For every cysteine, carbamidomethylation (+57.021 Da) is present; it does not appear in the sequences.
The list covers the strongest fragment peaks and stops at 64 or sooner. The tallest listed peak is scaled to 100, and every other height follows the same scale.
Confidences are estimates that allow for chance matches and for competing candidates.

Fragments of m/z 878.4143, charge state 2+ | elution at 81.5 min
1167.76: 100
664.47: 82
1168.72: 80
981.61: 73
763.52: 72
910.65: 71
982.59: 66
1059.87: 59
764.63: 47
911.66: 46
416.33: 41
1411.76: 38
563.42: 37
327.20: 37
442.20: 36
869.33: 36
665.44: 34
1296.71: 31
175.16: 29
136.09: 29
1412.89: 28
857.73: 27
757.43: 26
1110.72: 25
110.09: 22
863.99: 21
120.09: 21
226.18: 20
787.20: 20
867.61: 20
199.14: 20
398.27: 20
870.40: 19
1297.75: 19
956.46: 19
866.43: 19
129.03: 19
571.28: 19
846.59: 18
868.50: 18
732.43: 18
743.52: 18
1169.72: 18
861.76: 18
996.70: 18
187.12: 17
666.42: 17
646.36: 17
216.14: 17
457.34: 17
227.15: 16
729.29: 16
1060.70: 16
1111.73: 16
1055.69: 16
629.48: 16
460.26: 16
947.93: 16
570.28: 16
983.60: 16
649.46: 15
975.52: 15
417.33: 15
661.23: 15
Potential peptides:
#1 GGTEDEGEAFVTFLQR (99%)
PTMs: none; Chemical formula: C76H114N20O28; Calculated monoisotopic mass: 1754.8111 Da; Share of listed intensity explained: 60%; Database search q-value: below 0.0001; From protein: Transcription elongation factor SPT6 (SPT6, S8ESH5); Observed mass: 1754.814 Da
Fragment assignments: 175.16 y1+ | 416.33 y3+ | 563.42 y4+ | 664.47 y5+ | 763.52 y6+ | 910.65 y7+ | 981.61 y8+ | 1110.72 y9+ | 1167.76 y10+ | 1296.71 y11+ | 1411.76 y12+ | 216.14 b3+ | 460.26 b5+ | 646.36 b7+ | 398.27 y3-H2O+ | 199.14 b3-NH3+ | 327.20 b4-H2O+ | 442.20 b5-H2O+ | 571.28 b6-H2O+ | 757.43 b8-H2O+ | 975.52 b10-H2O+ | 869.33 p-H2O++ | 120.09 F immonium | 417.33 y3+ 13C | 665.44 y5+ 13C | 911.66 y7+ 13C | 1111.73 y9+ 13C | 1168.72 y10+ 13C | 1297.75 y11+ 13C | 1412.89 y12+ 13C

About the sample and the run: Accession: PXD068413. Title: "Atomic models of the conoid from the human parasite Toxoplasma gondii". Source species: Toxoplasma gondii. Cryo-EM structures of the Toxoplasma gondii conoid complexes were determined and conoid proteins identified. Proteomics of isolated conoid preparations (gel-separated, pooled sections) supported protein identification; a single run is deposited. Protease: trypsin. The peptides were measured on Orbitrap Eclipse. Fragments were measured at unit resolution, so match them within 0.5 m/z.